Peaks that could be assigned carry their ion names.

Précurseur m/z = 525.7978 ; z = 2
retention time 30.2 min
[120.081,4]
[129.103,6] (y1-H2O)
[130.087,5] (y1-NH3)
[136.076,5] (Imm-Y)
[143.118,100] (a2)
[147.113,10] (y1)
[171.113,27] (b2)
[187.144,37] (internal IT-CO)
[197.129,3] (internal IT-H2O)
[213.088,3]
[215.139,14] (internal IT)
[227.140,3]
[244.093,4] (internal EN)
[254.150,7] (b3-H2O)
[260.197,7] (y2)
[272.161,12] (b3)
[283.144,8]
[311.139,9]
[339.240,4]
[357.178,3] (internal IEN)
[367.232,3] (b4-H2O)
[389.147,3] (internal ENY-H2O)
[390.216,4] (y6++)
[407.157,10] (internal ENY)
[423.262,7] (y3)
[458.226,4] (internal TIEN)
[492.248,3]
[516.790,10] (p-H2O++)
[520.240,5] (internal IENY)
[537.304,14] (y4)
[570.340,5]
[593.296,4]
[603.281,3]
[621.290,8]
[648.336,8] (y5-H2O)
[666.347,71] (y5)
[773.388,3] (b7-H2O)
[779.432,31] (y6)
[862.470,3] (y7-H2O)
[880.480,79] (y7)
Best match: GITIENYLK [firm]
Modified residues: none
Elemental formula: C48H79N11O15
Precursor mass error: +5.1 ppm
Explained intensity: 90%
Backbone bonds with an ion: 7 of 8
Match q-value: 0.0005
Neutral mass: 1049.581 Da
Residues the ladder does not order: G1-I2

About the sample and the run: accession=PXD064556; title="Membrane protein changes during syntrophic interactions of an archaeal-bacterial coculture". Organisms in this study: Nitratidesulfovibrio vulgaris str. Hildenborough and Methanococcus maripaludis S2. The study examines how membrane proteins change when the methanogenic archaeon Methanococcus maripaludis grows in syntrophic coculture with the bacterium Desulfovibrio vulgaris. Monocultures of each partner and cocultures were grown anaerobically in CCMA medium to stationary phase, in 5 biological replicates each, and analysed by label-free proteomics. Experimental condition: treatment: monoculture; material: whole cells; medium: CCMA medium, anaerobic, 37 °C; time: stationary phase. Protein cleavage by trypsin. Spectra from Orbitrap Exploris 480, fragmentation method HCD.